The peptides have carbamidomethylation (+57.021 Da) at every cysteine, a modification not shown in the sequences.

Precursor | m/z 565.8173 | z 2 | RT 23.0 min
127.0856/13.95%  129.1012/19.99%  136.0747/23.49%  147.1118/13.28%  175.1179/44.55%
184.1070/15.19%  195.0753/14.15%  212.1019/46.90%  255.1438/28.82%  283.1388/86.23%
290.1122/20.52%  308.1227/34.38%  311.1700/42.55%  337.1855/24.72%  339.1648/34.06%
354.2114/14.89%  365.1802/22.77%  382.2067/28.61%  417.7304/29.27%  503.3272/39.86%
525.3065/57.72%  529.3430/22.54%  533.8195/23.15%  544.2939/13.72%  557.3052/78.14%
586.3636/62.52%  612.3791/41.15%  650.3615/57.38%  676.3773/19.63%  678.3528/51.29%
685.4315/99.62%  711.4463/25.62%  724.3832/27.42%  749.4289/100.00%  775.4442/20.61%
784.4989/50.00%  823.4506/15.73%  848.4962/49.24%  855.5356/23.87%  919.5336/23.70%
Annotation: a1 (127.0856), y1 (175.1179), a2 (184.1070), b2-NH3 (195.0753), b2 (212.1019), a3 (255.1438), b3 (283.1388), a4 (354.2114), b4-NH3 (365.1802), b4 (382.2067), y4 (503.3272), p-CH4SO++ (533.8195), p-NH3++ (557.3052), y5-CH4SO (586.3636), y5 (650.3615), y6-CH4SO (685.4315), y6 (749.4289), y7-CH4SO (784.4989), y7 (848.4962), y8-CH4SO (855.5356), y8 (919.5336)
Match: [+26.0157]-QGAVVM[+15.9949]SLKR, 0.85
Mods: an acetaldehyde adduct on the N-terminus and oxidation on M6
Calculated monoisotopic mass: 1129.6278 Da
Precursor error: -6.8 ppm
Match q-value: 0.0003
From protein: Aspartate kinase (Fjoh_1216, A5FKM7)
Organism: Flavobacterium johnsoniae
Precursor neutral mass: 1129.620 Da

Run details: Organism(s): Flavobacterium johnsoniae UW101. Experimental condition: strain: UW101; material: soluble fraction; extract: SDS-PAGE gel bands, trypsin digest. Digestion of the proteins employed trypsin. Instrument = Orbitrap Fusion Lumos.